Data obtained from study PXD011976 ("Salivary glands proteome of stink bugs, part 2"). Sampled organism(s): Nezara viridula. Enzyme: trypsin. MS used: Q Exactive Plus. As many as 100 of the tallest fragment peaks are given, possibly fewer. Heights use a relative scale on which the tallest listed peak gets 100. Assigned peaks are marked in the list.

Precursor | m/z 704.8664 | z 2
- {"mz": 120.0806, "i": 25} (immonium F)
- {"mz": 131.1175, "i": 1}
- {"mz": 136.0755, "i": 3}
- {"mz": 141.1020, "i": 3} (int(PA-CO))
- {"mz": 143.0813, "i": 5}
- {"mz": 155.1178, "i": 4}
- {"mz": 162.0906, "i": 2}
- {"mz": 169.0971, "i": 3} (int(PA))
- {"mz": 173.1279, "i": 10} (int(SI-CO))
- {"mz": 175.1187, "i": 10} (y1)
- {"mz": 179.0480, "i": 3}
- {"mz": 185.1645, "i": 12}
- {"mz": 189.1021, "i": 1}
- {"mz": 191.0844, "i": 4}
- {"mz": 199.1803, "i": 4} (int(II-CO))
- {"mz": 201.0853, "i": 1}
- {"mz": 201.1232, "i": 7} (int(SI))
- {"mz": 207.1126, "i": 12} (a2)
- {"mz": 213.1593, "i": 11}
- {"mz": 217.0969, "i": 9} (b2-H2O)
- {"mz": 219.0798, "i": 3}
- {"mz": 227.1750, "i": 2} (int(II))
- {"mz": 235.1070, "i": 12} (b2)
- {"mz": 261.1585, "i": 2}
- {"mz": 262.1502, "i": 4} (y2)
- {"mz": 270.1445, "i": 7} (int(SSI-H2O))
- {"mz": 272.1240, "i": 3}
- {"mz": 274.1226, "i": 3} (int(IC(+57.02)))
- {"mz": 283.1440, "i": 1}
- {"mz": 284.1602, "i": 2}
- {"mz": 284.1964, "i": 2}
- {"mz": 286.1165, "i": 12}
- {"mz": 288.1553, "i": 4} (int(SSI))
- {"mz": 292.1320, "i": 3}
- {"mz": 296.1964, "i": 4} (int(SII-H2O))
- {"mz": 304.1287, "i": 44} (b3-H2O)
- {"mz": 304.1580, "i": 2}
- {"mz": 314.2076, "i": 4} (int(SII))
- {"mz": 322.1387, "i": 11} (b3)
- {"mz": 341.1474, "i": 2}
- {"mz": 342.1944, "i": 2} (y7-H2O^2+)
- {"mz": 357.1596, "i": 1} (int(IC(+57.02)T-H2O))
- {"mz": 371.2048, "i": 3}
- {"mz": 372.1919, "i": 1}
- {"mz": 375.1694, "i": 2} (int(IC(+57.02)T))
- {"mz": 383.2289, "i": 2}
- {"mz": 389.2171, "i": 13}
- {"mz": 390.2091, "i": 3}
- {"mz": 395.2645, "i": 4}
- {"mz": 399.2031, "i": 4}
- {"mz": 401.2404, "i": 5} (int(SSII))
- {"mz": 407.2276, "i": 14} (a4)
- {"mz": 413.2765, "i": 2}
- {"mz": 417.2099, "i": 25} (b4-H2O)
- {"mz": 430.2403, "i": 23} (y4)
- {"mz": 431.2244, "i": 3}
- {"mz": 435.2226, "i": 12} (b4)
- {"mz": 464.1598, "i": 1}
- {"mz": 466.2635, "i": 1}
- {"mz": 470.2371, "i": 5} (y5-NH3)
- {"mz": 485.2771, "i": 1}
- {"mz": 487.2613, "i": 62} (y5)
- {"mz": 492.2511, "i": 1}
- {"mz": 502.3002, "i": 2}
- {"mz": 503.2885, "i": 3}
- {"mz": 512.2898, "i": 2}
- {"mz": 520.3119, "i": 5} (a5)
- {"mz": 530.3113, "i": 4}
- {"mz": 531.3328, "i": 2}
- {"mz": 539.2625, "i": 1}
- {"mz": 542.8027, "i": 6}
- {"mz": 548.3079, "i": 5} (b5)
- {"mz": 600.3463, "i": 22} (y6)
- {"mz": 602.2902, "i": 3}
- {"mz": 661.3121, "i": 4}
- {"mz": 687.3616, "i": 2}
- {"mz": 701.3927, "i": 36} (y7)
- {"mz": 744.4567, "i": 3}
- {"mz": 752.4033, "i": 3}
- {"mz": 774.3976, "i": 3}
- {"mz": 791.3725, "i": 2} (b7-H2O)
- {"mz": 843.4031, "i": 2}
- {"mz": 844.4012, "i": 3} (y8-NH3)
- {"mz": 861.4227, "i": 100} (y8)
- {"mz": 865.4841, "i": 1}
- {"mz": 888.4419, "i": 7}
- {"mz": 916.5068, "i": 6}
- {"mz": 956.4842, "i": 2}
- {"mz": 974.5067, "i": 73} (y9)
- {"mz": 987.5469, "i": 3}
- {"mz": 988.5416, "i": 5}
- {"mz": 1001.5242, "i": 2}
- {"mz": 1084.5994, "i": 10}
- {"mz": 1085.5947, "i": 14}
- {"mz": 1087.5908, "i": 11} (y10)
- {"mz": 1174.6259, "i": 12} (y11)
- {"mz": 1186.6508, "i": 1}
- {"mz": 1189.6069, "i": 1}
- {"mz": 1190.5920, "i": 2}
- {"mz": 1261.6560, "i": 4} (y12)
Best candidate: FSSIIC(+57.02)TIGPASR, 0.99
PTMs: carbamidomethylation on C6; Chemical formula: C61H101N17O19S; Error: +0.2 ppm; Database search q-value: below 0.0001; Organism: Nezara viridula; Order taken from the database: P10-A11
Another precursor seems to contribute: IVAEAANGPTTPAGDTILLER, charge 3, m/z 703.71; its peaks: b2 213.1593, b3 284.1964, y6 744.4567, y8 916.5068, y9 987.5469, y10 1084.5994